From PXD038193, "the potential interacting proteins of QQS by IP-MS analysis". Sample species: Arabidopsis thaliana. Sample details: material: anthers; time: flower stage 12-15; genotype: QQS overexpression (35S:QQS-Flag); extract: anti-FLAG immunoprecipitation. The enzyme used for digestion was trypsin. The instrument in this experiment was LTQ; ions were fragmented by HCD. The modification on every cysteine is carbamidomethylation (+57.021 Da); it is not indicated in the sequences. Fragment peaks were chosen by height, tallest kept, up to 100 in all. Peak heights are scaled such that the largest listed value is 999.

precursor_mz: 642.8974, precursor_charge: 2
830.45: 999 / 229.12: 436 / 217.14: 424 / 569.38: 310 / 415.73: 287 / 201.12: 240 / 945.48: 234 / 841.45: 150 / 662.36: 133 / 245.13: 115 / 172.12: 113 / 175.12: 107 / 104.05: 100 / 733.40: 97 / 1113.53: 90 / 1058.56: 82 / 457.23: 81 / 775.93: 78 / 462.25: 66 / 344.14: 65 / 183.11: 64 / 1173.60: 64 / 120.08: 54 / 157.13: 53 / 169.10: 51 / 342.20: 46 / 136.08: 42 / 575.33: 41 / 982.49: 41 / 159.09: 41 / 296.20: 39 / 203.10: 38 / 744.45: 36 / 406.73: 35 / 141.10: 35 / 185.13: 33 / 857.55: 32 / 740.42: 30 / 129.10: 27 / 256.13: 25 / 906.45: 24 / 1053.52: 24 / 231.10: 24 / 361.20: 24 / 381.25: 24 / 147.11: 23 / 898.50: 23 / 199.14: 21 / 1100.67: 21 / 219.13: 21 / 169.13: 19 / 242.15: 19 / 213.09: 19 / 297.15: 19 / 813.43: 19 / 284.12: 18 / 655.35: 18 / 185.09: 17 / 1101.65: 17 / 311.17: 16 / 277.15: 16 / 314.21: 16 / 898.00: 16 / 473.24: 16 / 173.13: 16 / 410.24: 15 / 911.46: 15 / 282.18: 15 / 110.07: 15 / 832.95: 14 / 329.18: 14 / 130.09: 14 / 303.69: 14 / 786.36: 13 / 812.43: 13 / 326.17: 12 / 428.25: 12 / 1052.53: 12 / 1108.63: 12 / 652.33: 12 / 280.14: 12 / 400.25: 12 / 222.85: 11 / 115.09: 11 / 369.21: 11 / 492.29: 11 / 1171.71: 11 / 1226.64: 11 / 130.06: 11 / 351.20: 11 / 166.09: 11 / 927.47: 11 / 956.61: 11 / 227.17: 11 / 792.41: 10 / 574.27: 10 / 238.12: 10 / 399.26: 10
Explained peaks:
201.12  y2-NH3
157.13  a2
744.45  y8
185.13  b2
857.55  y9
129.10  y1-H2O
147.11  y1
1100.67  y12
242.15  b3
311.17  b4-H2O
314.21  y3-NH3
410.24  b5-H2O
329.18  b4
130.09  y1-NH3
428.25  b5
400.25  a5
1171.71  y13
956.61  y10
Sequences that fit:
1. IAGSVITAGLALAK | probable
Molecular formula: C58H105N15O17 | Calculated monoisotopic mass: 1283.7813 Da | Precursor mass error: -0.8 ppm | Intensity explained: 10% | Backbone bonds with an ion: 7 of 13 | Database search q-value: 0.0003
Likely also present: LDIDPASITWR/2 at m/z 643.84, with y1 175.12, b2 229.12, b3 342.20, y2 361.20, b4 457.23, y3 462.25, y4 575.33, y5 662.36, y6 733.40, y7 830.45, y8 945.48, y9 1058.56